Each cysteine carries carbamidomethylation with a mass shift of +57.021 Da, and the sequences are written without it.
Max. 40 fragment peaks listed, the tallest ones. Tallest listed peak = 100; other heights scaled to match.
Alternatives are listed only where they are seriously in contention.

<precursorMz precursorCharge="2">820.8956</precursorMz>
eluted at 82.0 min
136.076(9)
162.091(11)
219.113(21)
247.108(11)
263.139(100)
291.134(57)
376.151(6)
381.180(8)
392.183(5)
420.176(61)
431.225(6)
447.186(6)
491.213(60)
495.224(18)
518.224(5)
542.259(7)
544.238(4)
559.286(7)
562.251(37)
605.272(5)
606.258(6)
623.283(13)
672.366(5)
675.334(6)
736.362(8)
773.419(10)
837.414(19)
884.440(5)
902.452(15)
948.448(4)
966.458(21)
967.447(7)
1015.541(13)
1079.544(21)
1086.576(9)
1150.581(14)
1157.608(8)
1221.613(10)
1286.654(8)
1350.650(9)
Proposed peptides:
1. (+26)-TYEAALETIQNM(ox)SK (confidence 90%)
PTMs: an acetaldehyde adduct on the N-terminus and oxidation on M12
Calculated monoisotopic mass: 1639.7763 Da
Error: +0.2 ppm
Protein: 26S proteasome non-ATPase regulatory subunit 11 (PSMD11, O00231)
Position in protein: 396-409
Order not fixed by the main ion series: T1-Y2, M12-K14
Identified fragments: immonium Y 136.076, a2 263.139, b2 291.134, y3 381.180, a3 392.183, b3 420.176, y4-CH4SO 431.225, b4 491.213, y4 495.224, b5-H2O 544.238, y5-CH4SO 559.286, b5 562.251, y5-H2O 605.272, y5-NH3 606.258, y5 623.283, y6-CH4SO 672.366, b6 675.334, y6 736.362, y7-CH4SO 773.419, y7 837.414, y8-CH4SO 902.452, y8-H2O 948.448, y8 966.458, y9-CH4SO 1015.541, y9 1079.544, y10-CH4SO 1086.576, y10 1150.581, y11-CH4SO 1157.608, y11 1221.613, y12-CH4SO 1286.654, y12 1350.650

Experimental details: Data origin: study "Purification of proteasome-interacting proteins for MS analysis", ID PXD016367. Taxonomy: Homo sapiens. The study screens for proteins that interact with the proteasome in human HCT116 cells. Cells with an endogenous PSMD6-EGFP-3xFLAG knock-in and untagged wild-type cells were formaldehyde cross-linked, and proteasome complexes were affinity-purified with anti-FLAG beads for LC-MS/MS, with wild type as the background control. Proteins were cut into peptides with trypsin. Measured on Q Exactive (HCD).